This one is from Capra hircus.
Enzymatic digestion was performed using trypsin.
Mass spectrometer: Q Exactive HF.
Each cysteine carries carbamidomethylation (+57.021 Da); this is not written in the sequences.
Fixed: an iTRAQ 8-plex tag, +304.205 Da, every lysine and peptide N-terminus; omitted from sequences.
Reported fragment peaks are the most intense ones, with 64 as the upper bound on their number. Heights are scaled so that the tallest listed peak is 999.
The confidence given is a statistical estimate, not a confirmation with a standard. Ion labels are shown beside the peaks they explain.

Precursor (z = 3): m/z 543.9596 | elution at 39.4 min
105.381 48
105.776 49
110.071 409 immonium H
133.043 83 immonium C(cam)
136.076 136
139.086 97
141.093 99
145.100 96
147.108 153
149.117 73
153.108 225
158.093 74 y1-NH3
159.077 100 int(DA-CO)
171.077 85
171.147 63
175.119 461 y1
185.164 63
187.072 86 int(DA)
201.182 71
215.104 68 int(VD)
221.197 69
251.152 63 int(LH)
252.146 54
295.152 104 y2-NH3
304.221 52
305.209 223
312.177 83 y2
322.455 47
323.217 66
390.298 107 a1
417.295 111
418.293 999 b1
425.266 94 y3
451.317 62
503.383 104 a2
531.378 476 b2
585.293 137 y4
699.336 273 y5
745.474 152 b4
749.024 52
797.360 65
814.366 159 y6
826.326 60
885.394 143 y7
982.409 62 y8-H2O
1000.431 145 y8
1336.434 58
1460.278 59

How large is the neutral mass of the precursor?
1628.857 Da, which is the difference m/z − 1.00728 multiplied by 3.

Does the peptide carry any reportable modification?
No, nothing to report.

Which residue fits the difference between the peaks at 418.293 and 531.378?
For a gap of 113.085, the match is leucine or isoleucine (L/I), with residue mass 113.084.

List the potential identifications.
  LLVDADNCLHR (prob. 99%)

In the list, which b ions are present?
b1, b2 and b4.

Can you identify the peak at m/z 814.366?
Identity of m/z 814.366: y6 - the last 6 residues (DNCLHR), charge 1+.